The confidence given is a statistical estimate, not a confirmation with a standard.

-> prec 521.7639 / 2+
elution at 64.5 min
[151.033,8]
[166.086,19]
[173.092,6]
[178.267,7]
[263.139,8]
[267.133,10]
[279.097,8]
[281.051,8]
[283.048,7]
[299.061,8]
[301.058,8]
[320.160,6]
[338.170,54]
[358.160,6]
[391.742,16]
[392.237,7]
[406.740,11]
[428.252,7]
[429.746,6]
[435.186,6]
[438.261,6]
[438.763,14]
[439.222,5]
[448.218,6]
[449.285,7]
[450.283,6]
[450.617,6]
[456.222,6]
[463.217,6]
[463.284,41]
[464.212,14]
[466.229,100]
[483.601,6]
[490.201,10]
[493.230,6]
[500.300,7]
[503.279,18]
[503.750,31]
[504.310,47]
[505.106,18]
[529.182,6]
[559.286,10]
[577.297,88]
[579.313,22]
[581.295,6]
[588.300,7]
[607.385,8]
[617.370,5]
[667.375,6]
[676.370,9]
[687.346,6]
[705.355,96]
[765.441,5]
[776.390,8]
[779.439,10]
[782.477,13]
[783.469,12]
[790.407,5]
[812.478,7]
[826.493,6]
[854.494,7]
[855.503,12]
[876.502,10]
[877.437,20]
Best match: SFTQIQATF - almost certain
Mods: none
Calculated monoisotopic mass: 1041.5131 Da
Matched intensity: 49%
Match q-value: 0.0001
Order taken from the database: S1-Q4
Labelled peaks:
  166.086 y1
  267.133 y2
  338.170 y3
  466.229 y4
  579.313 y5
  464.212 b4
  577.297 b5
  705.355 b6
  776.390 b7
  877.437 b8
  320.160 y3-H2O
  448.218 y4-H2O
  790.407 y7-H2O
  559.286 b5-H2O
  687.346 b6-H2O
  173.092 int AT

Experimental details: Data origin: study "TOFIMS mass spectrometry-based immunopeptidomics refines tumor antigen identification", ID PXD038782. organism=Homo sapiens. Digestion: none; peptides measured without protease treatment. The experiment used CID for fragmentation.